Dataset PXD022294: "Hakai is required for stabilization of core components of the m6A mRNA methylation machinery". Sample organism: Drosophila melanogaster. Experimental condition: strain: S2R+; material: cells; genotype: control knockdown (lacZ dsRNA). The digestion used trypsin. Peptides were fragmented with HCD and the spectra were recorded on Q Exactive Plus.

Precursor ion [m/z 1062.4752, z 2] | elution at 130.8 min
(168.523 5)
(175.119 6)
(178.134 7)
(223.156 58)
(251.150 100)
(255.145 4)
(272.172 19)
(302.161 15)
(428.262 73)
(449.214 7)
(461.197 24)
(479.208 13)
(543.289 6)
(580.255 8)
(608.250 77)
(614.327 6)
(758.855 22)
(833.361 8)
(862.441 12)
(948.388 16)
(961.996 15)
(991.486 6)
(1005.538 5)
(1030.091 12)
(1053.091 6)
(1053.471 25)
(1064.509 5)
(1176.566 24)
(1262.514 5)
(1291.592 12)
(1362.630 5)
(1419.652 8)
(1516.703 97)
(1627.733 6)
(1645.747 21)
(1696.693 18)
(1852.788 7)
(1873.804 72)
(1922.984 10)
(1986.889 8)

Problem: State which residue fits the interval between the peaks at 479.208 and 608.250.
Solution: Peak-to-peak difference 129.042; matches glutamate (E), residue mass 129.043.

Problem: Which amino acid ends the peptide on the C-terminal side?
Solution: It is arginine (R).

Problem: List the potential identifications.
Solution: HLC[Nethylmaleimide]EPGADNAETFADGVPR - 99%

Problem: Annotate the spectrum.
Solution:
175.119,y1
272.172,y2
428.262,y4
543.289,y5
614.327,y6
862.441,y8
991.486,y9
1176.566,y11
1291.592,y12
1362.630,y13
1419.652,y14
1516.703,y15
758.855,y15 2+
1645.747,y16
1873.804,y17
1986.889,y18
251.150,b2
479.208,b3
608.250,b4
833.361,b7
948.388,b8
1262.514,b11
1696.693,b15
1852.788,b17
255.145,y2-NH3
1627.733,y16-H2O
461.197,b3-H2O
223.156,a2
580.255,a4
1053.471,p-H2O 2+

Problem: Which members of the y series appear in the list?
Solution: y1, y2, y4, y5, y6, y8, y9, y11, y12, y13, y14, y15, y16, y17 and y18.

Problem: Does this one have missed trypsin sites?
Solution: No.